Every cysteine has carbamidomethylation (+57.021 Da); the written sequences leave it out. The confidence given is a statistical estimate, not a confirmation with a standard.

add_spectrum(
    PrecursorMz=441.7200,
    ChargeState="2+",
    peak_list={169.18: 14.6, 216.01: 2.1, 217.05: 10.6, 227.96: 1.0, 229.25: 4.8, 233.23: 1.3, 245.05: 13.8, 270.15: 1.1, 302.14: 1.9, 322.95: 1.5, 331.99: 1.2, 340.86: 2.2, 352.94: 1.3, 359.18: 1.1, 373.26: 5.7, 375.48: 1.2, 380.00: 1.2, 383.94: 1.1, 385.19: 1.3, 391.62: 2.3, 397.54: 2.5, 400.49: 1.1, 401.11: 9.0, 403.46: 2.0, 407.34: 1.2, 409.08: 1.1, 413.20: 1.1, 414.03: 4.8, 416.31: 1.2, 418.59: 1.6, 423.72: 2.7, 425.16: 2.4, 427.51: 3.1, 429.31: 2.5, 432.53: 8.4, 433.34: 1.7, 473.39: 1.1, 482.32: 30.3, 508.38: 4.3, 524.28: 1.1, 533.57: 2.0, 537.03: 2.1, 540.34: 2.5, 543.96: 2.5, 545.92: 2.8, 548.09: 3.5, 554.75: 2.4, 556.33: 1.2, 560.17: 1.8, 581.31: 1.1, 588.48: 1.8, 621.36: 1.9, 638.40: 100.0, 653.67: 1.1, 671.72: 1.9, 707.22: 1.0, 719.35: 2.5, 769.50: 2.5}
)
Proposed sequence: LMGVFCR (confidence 0.99)
PTMs: only the fixed ones; Error: +0.3 ppm; Bond coverage: 3 of 6; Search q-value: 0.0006; Precursor neutral mass: 881.425 Da; Order not fixed by the main ion series: G3-V4, F5-R7
Annotation: 217.05 [a2], 245.05 [b2], 373.26 [a4], 401.11 [b4], 432.53 [precursor-H2O++], 482.32 [y3], 638.40 [y5], 769.50 [y6]

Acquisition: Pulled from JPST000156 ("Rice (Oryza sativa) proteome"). The sample was obtained from Oryza sativa. Sample details: material: undifferentiated cultured cells; extract: tryptic digest. Proteolysis: trypsin. Measured on LTQ Orbitrap. MS2 resolution: low (0.5 m/z tolerance).